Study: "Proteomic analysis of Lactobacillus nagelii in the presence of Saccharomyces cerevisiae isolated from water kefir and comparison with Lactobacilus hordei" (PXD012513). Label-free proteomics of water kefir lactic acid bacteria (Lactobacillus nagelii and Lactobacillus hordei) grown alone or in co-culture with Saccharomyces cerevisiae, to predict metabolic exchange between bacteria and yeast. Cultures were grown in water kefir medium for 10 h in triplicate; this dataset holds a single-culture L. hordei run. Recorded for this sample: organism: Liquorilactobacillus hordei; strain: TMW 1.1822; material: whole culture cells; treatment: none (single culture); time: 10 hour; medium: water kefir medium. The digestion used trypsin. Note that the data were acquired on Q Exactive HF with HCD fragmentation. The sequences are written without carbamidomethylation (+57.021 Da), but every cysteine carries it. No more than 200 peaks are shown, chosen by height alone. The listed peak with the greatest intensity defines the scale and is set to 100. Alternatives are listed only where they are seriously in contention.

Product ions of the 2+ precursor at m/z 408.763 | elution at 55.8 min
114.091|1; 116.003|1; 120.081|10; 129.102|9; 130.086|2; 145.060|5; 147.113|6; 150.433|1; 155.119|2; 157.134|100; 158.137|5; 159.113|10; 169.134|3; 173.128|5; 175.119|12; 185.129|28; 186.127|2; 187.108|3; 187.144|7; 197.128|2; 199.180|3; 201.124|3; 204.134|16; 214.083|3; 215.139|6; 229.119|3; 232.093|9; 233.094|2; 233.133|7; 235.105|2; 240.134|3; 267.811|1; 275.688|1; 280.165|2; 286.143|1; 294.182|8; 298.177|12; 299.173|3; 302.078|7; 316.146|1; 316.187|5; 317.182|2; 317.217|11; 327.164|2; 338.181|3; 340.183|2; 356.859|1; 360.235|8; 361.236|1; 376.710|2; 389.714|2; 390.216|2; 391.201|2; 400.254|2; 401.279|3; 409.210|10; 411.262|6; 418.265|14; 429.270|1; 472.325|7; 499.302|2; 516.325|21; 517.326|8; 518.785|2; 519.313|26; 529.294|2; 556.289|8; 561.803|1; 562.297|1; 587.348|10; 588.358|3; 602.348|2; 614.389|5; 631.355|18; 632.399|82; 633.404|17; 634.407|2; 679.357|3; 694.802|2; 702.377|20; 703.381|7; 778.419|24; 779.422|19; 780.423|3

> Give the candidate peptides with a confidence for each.
* AILTTIGK (confidence 99%)

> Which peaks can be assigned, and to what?
129.102 -> y(1)-H2O | 130.086 -> y(1)-NH3 | 147.113 -> y(1) | 157.134 -> a(2) | 158.137 -> a(2) isotope | 185.129 -> b(2) | 187.108 -> y(2)-NH3 | 187.144 -> LT-CO internal | 197.128 -> LT-H2O internal | 201.124 -> y(4)-NH3^2+ | 204.134 -> y(2) | 215.139 -> LT internal | 298.177 -> LTT-H2O internal | 316.187 -> LTT internal | 317.217 -> y(3) | 400.254 -> precursor-NH3^2+ | 418.265 -> y(4) | 429.270 -> ILTT internal | 519.313 -> y(5) | 614.389 -> y(6)-H2O | 632.399 -> y(6) | 633.404 -> y(6) isotope | 634.407 -> y(6) 2nd isotope

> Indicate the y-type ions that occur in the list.
y1, y2, y3, y4, y5 and y6.

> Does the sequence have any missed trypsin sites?
Missed cleavages: none.

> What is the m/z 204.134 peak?
Assignment for m/z 204.134: y(2), i.e. the last 2 residues (GK), charge 1+.

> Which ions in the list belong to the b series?
b2.